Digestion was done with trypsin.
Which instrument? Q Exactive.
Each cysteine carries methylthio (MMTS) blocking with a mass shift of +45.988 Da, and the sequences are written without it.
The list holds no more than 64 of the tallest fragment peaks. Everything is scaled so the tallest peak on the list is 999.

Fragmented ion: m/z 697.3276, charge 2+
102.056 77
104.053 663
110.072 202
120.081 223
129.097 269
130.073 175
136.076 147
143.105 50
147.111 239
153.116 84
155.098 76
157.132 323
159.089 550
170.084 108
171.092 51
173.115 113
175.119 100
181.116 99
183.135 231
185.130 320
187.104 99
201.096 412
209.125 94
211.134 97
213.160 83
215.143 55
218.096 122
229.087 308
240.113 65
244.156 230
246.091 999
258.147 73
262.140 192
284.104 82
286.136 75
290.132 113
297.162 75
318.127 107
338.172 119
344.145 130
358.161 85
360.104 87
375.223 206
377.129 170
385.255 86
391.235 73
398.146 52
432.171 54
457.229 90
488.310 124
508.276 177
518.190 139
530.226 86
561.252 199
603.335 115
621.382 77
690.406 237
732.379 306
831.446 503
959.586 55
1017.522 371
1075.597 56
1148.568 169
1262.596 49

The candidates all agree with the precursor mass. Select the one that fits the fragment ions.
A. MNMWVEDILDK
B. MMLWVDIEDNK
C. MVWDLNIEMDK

Best fit: A

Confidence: high
Peak labels: b2 246.091, imm. M 104.053, imm. W 159.089, y7 831.446, y8 1017.522, y6 732.379, y1 147.111, y3 375.223, y2 262.140, b3 377.129, y9 1148.568, internal-VED 344.145, y4 488.310, a2 218.096, y5 603.335, internal-MW-CO 290.132, internal-MW 318.127, internal-VEDI 457.229, b3-NH3 360.104, internal-WVED 530.226, internal-EDI 358.161, imm. E 102.056, internal-NMW 432.171, y10 1262.596